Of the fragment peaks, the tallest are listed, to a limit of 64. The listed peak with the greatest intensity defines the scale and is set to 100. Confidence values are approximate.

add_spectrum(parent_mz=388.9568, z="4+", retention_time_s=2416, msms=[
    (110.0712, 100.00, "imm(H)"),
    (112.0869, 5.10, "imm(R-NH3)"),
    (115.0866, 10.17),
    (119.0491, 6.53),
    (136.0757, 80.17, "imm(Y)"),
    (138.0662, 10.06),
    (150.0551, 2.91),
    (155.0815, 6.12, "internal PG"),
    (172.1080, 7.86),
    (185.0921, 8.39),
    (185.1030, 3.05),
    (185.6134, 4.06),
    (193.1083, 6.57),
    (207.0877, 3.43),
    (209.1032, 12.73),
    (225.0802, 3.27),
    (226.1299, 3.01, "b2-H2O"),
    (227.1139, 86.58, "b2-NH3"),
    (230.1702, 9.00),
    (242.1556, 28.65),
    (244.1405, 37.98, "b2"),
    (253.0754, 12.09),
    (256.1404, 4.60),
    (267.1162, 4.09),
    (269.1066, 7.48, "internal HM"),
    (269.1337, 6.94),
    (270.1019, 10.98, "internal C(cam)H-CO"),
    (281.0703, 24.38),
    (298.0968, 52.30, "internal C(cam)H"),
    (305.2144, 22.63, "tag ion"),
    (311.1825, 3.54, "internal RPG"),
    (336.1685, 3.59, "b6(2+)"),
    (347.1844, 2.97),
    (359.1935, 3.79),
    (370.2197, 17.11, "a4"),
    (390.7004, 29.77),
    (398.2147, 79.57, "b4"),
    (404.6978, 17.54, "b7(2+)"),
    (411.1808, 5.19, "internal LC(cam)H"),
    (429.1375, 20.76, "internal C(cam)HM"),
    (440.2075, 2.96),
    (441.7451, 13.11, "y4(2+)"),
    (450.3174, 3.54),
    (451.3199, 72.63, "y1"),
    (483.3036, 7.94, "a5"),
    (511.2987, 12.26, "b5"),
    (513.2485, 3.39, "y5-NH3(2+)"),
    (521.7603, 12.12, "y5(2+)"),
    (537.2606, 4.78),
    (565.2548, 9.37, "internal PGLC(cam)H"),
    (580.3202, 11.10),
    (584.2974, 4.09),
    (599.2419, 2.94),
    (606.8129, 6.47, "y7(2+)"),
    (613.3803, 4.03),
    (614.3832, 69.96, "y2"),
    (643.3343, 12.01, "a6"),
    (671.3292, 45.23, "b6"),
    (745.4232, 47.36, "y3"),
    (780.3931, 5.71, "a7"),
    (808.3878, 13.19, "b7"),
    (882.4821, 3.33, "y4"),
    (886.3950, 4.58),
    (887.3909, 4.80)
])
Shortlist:
#1 SRPGLC(cam)HMYK(tmtpro) | 99%
Modifications: carbamidomethylation on C6 and a TMTpro tag on K10; Molecular formula: C61[13C]7H110N18[15N]2O17S2; Calculated monoisotopic mass: 1551.7975 Da; Error: +0.4 ppm; Explained intensity: 78%; Protein: Isoform 4 of Myelin basic protein (Mbp, P04370-4); Observed mass: 1551.798 Da; Residues whose order the peaks leave open: S1-R2

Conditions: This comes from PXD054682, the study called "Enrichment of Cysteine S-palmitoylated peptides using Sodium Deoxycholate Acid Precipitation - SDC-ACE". Species listed for the study: Acyrthosiphon pisum and Mus musculus. Sample details: material: tissue membrane protein fraction (pooled TMT mix of six tissues); tmt channels: kidney, heart, brain, liver, brown adipose tissue, white adipose tissue (2 replicates each), tissue mixture; extract: SDC-ACE enriched de-palmitoylated peptides; method: TMTpro labelling, high pH RP fractionation, Orbitrap Exploris 480, HCD; fraction: high pH fraction 04. The digest was prepared with trypsin. Spectra were acquired by HCD fragmentation.